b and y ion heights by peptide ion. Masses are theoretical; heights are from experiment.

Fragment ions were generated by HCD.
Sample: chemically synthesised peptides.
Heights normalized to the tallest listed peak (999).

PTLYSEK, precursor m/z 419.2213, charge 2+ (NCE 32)
(147.113 317) (y1)
(199.108 337) (b2)
(276.155 218) (y2)
(312.192 100) (b3)
(320.171 2) (y5(2+))
(363.187 807) (y3)
(526.251 714) (y4)
(562.287 18) (b5)
(639.335 621) (y5)
(691.330 6) (b6)
(740.383 999) (y6)

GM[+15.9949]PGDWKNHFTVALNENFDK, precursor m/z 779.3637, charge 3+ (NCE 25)
(147.113 51) (y1)
(205.064 263) (b2)
(262.140 29) (y2)
(409.208 19) (y3)
(474.165 17) (b5)
(520.224 55) (b9(2+))
(523.251 28) (y4)
(593.759 127) (b10(2+))
(644.282 98) (b11(2+))
(649.325 23) (y11(2+))
(652.294 20) (y5)
(693.817 39) (b12(2+))
(717.854 22) (y12(2+))
(729.335 59) (b13(2+))
(766.337 114) (y6)
(774.876 37) (y13(2+))
(785.877 24) (b14(2+))
(838.923 28) (y14(2+))
(879.421 118) (y7)
(907.420 28) (b16(2+))
(931.963 115) (y15(2+))
(950.458 164) (y8)
(989.476 61) (y16(2+))
(1017.987 37) (y17(2+))
(1049.526 115) (y9)
(1066.513 999) (y18(2+))
(1150.574 166) (y10)
(1297.642 41) (y11)

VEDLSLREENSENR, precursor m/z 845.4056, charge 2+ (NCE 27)
(175.119 48) (y1)
(289.162 359) (y2)
(344.145 34) (b3)
(617.295 22) (y10(2+))
(619.279 138) (y5)
(673.837 999) (y11(2+))
(731.350 516) (y12(2+))
(748.322 42) (y6)
(877.365 42) (y7)
(1071.532 127) (b9)
(1401.649 263) (b12)

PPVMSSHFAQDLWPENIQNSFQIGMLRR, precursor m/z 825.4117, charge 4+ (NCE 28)
(175.119 60) (y1)
(195.113 12) (b2)
(249.155 6) (y6(3+))
(294.181 25) (b3)
(368.676 79) (b7(2+))
(442.210 68) (b8(2+))
(477.729 67) (b9(2+))
(541.758 82) (b10(2+))
(599.271 619) (b11(2+))
(601.649 133) (y15(3+))
(611.330 13) (y10(2+))
(655.814 133) (b12(2+))
(663.676 24) (y16(3+))
(675.359 46) (y11(2+))
(731.901 29) (y12(2+))
(736.345 79) (b7)
(748.853 44) (b13(2+))
(788.922 107) (y13(2+))
(797.380 36) (b14(2+))
(853.444 76) (y14(2+))
(883.413 36) (b8)
(901.970 999) (y15(2+))
(954.450 49) (b9)
(995.010 213) (y16(2+))
(1002.488 21) (y25(3+))
(1035.511 39) (y26(3+))
(1051.552 90) (y17(2+))
(1082.509 31) (b10)
(1107.609 15) (y9)
(1109.065 83) (y18(2+))
(1173.095 45) (y19(2+))
(1197.536 21) (b11)
(1208.613 49) (y20(2+))
(1213.565 15) (b21(2+))
(1282.147 13) (y21(2+))
(1310.620 46) (b12)

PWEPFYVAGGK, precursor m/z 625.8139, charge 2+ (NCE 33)
(147.113 840) (y1)
(204.134 141) (y2)
(261.156 399) (y3)
(284.139 794) (b2)
(332.193 322) (y4)
(413.182 407) (b3)
(419.727 157) (y8(2+))
(431.261 245) (y5)
(594.325 238) (y6)
(838.446 999) (y8)
(967.488 478) (y9)
(1153.568 223) (y10)

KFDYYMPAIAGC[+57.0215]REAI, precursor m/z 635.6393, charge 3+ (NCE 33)
(132.102 122) (y1)
(203.139 35) (y2)
(276.171 21) (b2)
(388.690 37) (y7(2+))
(391.198 46) (b3)
(424.686 27) (b6(2+))
(473.212 31) (b7(2+))
(488.283 42) (y4)
(529.277 41) (y10(2+))
(554.261 77) (b4)
(648.313 135) (y5)
(705.335 857) (y6)
(717.324 273) (b5)
(776.372 999) (y7)
(848.365 518) (b6)
(851.889 13) (b14(2+))
(887.408 16) (b15(2+))
(889.456 287) (y8)
(960.493 102) (y9)
(1016.455 456) (b8)
(1057.546 125) (y10)
(1129.539 46) (b9)

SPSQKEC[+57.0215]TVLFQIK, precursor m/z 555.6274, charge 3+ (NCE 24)
(147.113 53) (y1)
(185.092 286) (b2)
(260.197 59) (y2)
(272.124 17) (b3)
(324.708 54) (y5(2+))
(374.242 21) (y6(2+))
(388.255 35) (y3)
(400.183 51) (b4)
(409.179 85) (b7(2+))
(459.703 143) (b8(2+))
(504.781 18) (y8(2+))
(509.237 193) (b9(2+))
(528.278 18) (b5)
(535.324 429) (y4)
(565.779 99) (b10(2+))
(633.350 122) (y10(2+))
(639.313 42) (b11(2+))
(648.408 901) (y5)
(657.320 41) (b6)
(697.379 98) (y11(2+))
(703.343 63) (b12(2+))
(740.895 999) (y12(2+))
(747.476 253) (y6)
(789.421 90) (y13(2+))
(817.351 51) (b7)
(848.524 113) (y7)
(918.399 130) (b8)
(1008.555 41) (y8)
(1017.467 74) (b9)
(1137.597 24) (y9)

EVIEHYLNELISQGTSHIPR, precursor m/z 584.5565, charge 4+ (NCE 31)
(175.119 58) (y1)
(229.118 86) (b2)
(261.661 41) (y4(2+))
(272.172 568) (y2)
(305.177 17) (y5(2+))
(328.174 9) (y9(3+))
(342.202 11) (b3)
(355.701 21) (y6(2+))
(365.868 21) (y10(3+))
(384.212 104) (y7(2+))
(385.256 147) (y3)
(448.241 122) (y8(2+))
(471.245 36) (b4)
(491.757 999) (y9(2+))
(522.315 139) (y4)
(548.299 656) (y10(2+))
(564.272 39) (b9(2+))
(604.841 174) (y11(2+))
(608.304 41) (b5)
(609.347 125) (y5)
(622.327 72) (y16(3+))
(665.341 34) (y17(3+))
(669.362 63) (y12(2+))
(703.036 82) (y18(3+))
(710.394 77) (y6)
(726.384 73) (y13(2+))
(767.416 391) (y7)
(771.367 66) (b6)
(782.926 32) (y14(2+))
(864.457 27) (y15(2+))
(884.451 41) (b7)
(895.474 156) (y8)
(932.987 14) (y16(2+))
(982.506 330) (y9)
(998.494 37) (b8)
(1095.591 50) (y10)
(1127.537 68) (b9)
(1208.675 16) (y11)
(1240.621 15) (b10)

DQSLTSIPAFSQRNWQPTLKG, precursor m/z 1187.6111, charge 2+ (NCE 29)
(204.134 156) (y2)
(244.093 204) (b2)
(317.218 116) (y3)
(331.125 238) (b3)
(444.209 147) (b4)
(515.319 999) (y5)
(545.257 226) (b5)
(632.289 173) (b6)
(815.428 577) (y14(2+))
(829.457 80) (y7)
(871.970 153) (y15(2+))
(915.487 93) (y16(2+))
(966.010 205) (y17(2+))
(1066.068 120) (y19(2+))
(1130.098 498) (y20(2+))
(1629.850 177) (y14)

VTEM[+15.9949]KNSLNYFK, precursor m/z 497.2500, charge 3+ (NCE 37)
(147.113 790) (y1)
(201.123 336) (b2)
(294.181 999) (y2)
(457.245 418) (y3)
(507.274 121) (y8(2+))
(571.287 597) (y4)
(580.792 176) (y9(2+))
(605.296 57) (b5)
(684.372 199) (y5)
(695.837 86) (y11(2+))
(719.339 31) (b6)
(771.404 479) (y6)
(806.371 32) (b7)
(885.446 672) (y7)
(1013.541 349) (y8)
(1033.498 39) (b9)
(1160.577 32) (y9)

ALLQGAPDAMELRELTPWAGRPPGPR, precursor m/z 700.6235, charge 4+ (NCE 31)
(175.119 20) (y1)
(185.128 405) (b2)
(262.153 4) (y5(2+))
(298.213 128) (b3)
(364.202 3) (y10(3+))
(368.714 3) (y7(2+))
(404.233 5) (y8(2+))
(426.271 39) (b4)
(483.293 15) (b5)
(523.299 32) (y5)
(530.627 4) (y14(3+))
(545.799 33) (y10(2+))
(554.330 15) (b6)
(568.322 40) (y15(3+))
(596.323 11) (y11(2+))
(611.336 12) (y16(3+))
(652.865 19) (y12(2+))
(655.016 10) (y17(3+))
(678.695 164) (y18(3+))
(717.037 24) (y19(3+))
(717.386 45) (y13(2+))
(748.382 4) (b14(2+))
(749.388 578) (y20(3+))
(773.067 143) (y21(3+))
(792.074 999) (y22(3+))
(792.083 999) (b22(3+))
(834.761 386) (y23(3+))
(843.441 8) (b24(3+))
(851.979 6) (y15(2+))
(872.455 162) (y24(3+))
(982.020 5) (y17(2+))
(1017.539 4) (y18(2+))
(1123.579 13) (y20(2+))

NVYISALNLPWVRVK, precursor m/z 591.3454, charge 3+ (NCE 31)
(147.113 93) (y1)
(214.119 432) (b2)
(246.181 19) (y2)
(377.182 165) (b3)
(392.745 141) (y6(2+))
(402.282 125) (y3)
(449.287 15) (y7(2+))
(490.266 29) (b4)
(501.351 32) (y4)
(562.851 63) (y9(2+))
(598.369 85) (y10(2+))
(641.885 539) (y11(2+))
(687.430 92) (y5)
(698.427 427) (y12(2+))
(761.419 28) (b7)
(779.959 999) (y13(2+))
(784.483 914) (y6)
(829.493 29) (y14(2+))
(897.567 106) (y7)
(1011.610 204) (y8)
(1124.694 68) (y9)
(1195.731 43) (y10)
(1282.763 141) (y11)

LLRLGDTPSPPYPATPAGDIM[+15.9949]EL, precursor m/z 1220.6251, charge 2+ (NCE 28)
(383.277 148) (b3)
(408.180 398) (y3)
(496.361 55) (b4)
(521.264 85) (y4)
(553.382 30) (b5)
(668.409 509) (b6)
(693.312 60) (y6)
(739.904 13) (b14(2+))
(764.349 26) (y7)
(769.457 314) (b7)
(790.428 22) (b15(2+))
(861.402 950) (y8)
(866.509 20) (b8)
(874.473 12) (b17(2+))
(953.541 895) (b9)
(960.497 32) (b19(2+))
(962.450 191) (y9)
(1017.039 39) (b20(2+))
(1050.594 35) (b10)
(1090.556 28) (b21(2+))
(1130.540 498) (y11)
(1147.647 23) (b11)
(1155.078 17) (b22(2+))
(1310.710 999) (b12)
(1390.656 40) (y13)
(1407.763 37) (b13)
(1478.800 167) (b14)
(1487.709 271) (y14)
(1579.848 499) (b15)
(1671.793 31) (y16)
(1747.938 79) (b17)
(1804.959 30) (b18)
(1919.986 83) (b19)

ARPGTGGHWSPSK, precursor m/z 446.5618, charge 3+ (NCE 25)
(147.113 858) (y1)
(228.146 98) (b2)
(234.145 105) (y2)
(331.198 460) (y3)
(367.688 914) (b8(2+))
(371.188 269) (y6(2+))
(399.698 90) (y7(2+))
(418.230 526) (y4)
(428.209 105) (y8(2+))
(460.728 336) (b9(2+))
(504.244 854) (b10(2+))
(552.770 136) (b11(2+))
(555.770 600) (y11(2+))
(596.286 825) (b12(2+))
(597.310 861) (b7)
(604.309 999) (y5)
(734.369 322) (b8)
(920.449 83) (b9)